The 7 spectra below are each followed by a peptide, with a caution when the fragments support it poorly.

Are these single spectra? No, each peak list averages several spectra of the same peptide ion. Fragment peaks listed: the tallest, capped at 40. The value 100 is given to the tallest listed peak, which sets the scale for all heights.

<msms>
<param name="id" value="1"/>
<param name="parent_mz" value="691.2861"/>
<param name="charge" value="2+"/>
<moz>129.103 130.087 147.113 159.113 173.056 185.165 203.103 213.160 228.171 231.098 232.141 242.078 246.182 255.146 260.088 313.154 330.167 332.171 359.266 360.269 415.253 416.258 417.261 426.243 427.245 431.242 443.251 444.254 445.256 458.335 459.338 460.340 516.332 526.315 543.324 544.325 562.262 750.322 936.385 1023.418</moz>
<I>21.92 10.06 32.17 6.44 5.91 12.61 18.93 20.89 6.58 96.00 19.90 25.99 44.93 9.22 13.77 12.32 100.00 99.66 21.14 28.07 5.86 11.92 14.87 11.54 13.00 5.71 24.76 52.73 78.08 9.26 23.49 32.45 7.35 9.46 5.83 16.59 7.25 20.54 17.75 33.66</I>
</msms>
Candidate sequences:
1) N(deam)GSVSGEGMTNN(deam)GR (prob. 85%)
2) N(deam)GSVSGEGMTN(deam)NGR (prob. 5%)
Assignments, taking the likeliest candidate: 173.056 is b2 | 232.141 is y2 | 242.078 is b3-18 | 260.088 is b3 | 562.262 is y5 | 750.322 is y7 | 936.385 is y9 | 1023.418 is y10

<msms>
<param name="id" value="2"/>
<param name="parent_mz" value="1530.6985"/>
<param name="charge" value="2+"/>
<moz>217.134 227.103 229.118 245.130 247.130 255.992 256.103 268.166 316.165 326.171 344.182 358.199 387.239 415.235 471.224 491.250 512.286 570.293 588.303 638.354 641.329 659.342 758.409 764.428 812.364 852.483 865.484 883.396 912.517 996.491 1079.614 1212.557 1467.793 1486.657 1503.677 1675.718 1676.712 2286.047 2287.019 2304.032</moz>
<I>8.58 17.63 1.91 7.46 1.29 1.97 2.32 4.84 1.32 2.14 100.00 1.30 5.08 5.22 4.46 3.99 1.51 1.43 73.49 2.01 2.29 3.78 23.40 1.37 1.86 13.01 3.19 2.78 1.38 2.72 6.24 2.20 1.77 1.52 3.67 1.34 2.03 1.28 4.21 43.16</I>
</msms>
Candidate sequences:
1) NSERNRMQQQLGDQYSELAANEGYMK (prob. 90%)
Assignments: 812.364 is y7 | 883.396 is y8 | 996.491 is y9 | 1212.557 is y11 | 1486.657 is y13-17 | 1503.677 is y13 | 1675.718 is y15 | 1676.712 is y15 13C | 2286.047 is y20-18 | 2287.019 is y20-17 | 2304.032 is y20

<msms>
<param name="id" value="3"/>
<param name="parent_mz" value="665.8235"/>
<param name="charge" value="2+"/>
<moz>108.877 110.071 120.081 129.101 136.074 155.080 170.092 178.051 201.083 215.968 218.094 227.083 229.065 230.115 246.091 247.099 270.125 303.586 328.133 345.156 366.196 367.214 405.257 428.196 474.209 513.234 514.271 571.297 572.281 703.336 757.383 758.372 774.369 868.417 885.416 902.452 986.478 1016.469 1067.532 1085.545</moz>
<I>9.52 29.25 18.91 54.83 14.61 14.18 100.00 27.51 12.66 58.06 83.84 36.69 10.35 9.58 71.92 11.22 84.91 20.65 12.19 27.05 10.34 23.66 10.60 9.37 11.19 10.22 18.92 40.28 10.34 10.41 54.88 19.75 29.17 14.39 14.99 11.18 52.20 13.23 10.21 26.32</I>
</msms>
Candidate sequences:
1) NMVTQWGFSEK(+4) (prob. 99%)
Assignments: 120.081 is imm. F | 218.094 is a2 | 229.065 is b2-17 | 230.115 is int. TQ | 246.091 is b2 | 247.099 is b2 13C | 328.133 is b3-17 | 345.156 is b3 | 367.214 is y3 | 428.196 is b4-18 | 514.271 is y4 | 571.297 is y5 | 757.383 is y6 | 868.417 is y7-17 | 885.416 is y7 | 986.478 is y8 | 1067.532 is y9-18 | 1085.545 is y9

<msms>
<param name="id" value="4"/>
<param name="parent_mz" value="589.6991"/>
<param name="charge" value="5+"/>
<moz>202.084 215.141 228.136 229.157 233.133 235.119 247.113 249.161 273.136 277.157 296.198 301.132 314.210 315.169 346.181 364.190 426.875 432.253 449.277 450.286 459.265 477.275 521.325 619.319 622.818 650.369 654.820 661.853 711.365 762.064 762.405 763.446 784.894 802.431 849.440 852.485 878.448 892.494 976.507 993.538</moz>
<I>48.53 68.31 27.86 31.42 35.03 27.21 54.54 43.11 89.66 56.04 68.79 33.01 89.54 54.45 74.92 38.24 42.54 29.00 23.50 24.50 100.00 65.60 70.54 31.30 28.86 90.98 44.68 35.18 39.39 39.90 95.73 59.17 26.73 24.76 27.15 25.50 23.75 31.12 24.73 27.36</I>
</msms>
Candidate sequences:
1) N(deam)WVM(ox)IPHVTHFDKTDITELEAFRK (prob. 90%)
Assignments: 450.286 is y3 | 521.325 is y4 | 650.369 is y5 | 661.853 is y11(2+) | 762.064 is y19(3+) | 762.405 is y19(3+) 13C | 763.446 is y6 | 892.494 is y7 | 993.538 is y8

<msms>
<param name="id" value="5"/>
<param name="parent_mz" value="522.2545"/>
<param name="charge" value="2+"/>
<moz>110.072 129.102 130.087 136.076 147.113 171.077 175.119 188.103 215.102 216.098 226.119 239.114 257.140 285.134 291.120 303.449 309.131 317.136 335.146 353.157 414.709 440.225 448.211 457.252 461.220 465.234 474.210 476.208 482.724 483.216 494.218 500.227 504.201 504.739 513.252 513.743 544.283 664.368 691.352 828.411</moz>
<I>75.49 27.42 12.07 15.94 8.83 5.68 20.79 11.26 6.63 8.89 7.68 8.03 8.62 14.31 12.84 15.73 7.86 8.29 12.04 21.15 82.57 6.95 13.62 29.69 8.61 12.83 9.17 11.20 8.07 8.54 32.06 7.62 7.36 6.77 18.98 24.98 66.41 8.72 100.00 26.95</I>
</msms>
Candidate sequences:
1) NTHFSPGQR (prob. 99%)
Assignments: 110.072 is imm. H | 175.119 is y1 | 188.103 is a2 | 216.098 is b2 | 239.114 is int. TH | 257.140 is int. HF-28 | 285.134 is int. HF | 335.146 is b3-18 | 353.157 is b3 | 414.709 is y7(2+) | 440.225 is y4-17 | 457.252 is y4 | 465.234 is y8(2+) | 500.227 is b4 | 513.252 is precursor-18(2+) | 513.743 is precursor-17(2+) | 544.283 is y5 | 691.352 is y6 | 828.411 is y7

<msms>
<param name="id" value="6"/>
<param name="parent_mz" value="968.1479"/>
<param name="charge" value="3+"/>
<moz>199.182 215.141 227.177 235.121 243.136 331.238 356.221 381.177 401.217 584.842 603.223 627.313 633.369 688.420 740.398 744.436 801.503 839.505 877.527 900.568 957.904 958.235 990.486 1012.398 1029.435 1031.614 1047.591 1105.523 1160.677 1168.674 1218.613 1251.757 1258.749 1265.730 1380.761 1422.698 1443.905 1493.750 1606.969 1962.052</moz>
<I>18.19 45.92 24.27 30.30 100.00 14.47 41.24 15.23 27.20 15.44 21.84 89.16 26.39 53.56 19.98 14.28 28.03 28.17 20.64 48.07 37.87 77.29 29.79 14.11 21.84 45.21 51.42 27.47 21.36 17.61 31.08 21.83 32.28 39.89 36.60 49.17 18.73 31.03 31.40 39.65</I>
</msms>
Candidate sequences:
1) MNNNEPDTLPDPAIGYIFQNDIVALK (prob. 60%)
Assignments: 331.238 is y3 | 603.223 is b5 | 1029.435 is b9 | 1047.591 is y9 | 1160.677 is y10 | 1380.761 is y12

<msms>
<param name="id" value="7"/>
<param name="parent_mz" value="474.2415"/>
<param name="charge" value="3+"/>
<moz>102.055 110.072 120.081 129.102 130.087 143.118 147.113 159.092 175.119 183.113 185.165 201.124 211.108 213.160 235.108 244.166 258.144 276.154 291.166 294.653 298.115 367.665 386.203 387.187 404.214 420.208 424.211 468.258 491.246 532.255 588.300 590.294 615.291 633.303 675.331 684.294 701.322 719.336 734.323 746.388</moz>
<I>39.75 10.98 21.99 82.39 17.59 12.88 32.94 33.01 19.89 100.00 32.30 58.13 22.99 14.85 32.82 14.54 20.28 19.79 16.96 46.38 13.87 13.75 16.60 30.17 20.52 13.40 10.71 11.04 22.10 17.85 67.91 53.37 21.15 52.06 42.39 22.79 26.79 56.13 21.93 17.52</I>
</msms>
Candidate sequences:
1) M(ox)RLN(deam)TLSPAEGSK (prob. 99%)
Assignments: 102.055 is imm. E | 129.102 is y1-18 | 130.087 is y1-17 | 147.113 is y1 | 291.166 is y3 | 294.653 is y6(2+) | 386.203 is y8-17(2+) | 420.208 is y4 | 468.258 is b4-64 | 491.246 is y5 | 532.255 is b4 | 588.300 is y6 | 615.291 is b5-18 | 633.303 is b5 | 675.331 is y7 | 746.388 is b6

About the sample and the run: Sample: Escherichia coli. For these spectra the fragmentation method was HCD.